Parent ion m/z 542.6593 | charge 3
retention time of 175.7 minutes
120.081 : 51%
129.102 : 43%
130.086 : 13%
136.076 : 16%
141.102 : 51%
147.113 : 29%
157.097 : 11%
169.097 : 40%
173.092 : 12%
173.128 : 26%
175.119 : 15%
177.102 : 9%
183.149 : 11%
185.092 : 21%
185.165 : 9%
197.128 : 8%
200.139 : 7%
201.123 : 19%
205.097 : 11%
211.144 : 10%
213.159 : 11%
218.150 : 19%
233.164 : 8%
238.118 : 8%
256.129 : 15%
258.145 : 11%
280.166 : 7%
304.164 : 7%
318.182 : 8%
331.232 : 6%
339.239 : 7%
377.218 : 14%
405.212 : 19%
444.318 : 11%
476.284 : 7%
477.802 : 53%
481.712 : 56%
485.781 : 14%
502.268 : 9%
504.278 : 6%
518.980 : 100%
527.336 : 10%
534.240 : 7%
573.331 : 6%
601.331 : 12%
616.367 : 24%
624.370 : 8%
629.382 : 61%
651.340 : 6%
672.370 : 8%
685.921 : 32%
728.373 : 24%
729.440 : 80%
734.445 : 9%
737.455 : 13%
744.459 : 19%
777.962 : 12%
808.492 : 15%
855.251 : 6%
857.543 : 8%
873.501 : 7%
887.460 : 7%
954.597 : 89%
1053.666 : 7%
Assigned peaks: y15+++ at 518.980, y9 at 954.597, y14++ at 729.440, y12++ at 629.382, y9++ at 477.802, a2 at 141.102, imm. F at 120.081, y1-H2O at 129.102, b2 at 169.097, y13++ at 685.921, y1 at 147.113, y6 at 616.367, int(PS) at 185.092, int(SLGF) at 405.212, y7 at 744.459, y2-NH3 at 201.123, y2 at 218.150, b3 at 256.129, y1-NH3 at 130.086, int(PSLGFV) at 601.331, y15++ at 777.962, int(PS-CO) at 157.097, int(PL-CO) at 183.149, int(GF) at 205.097, y4 at 444.318, int(SLG) at 258.145, y10++ at 527.336, int(PL) at 211.144, int(PSLGF) at 502.268, int(GF-CO) at 177.102, int(PLKGDI) at 624.370, y8 at 857.543, b7 at 672.370, int(VP) at 197.128, int(LGF) at 318.182, b3-H2O at 238.118, y10 at 1053.666, y2-H2O at 200.139, int(PLK) at 339.239, int(GFV) at 304.164, y3 at 331.232
Candidate: APSLGFVPLKGDILAK
Conf.: firm
Calculated mass: 1624.9552 Da
Intensity explained: 76%
Backbone bonds with an ion: 13 of 15
Measured neutral mass: 1624.956 Da
Order not fixed by the main ion series: G5-F6, G11-D12

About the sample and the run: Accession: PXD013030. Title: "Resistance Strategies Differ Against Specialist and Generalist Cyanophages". Proteolysis was carried out with trypsin. Data were collected with HCD fragmentation on Q Exactive.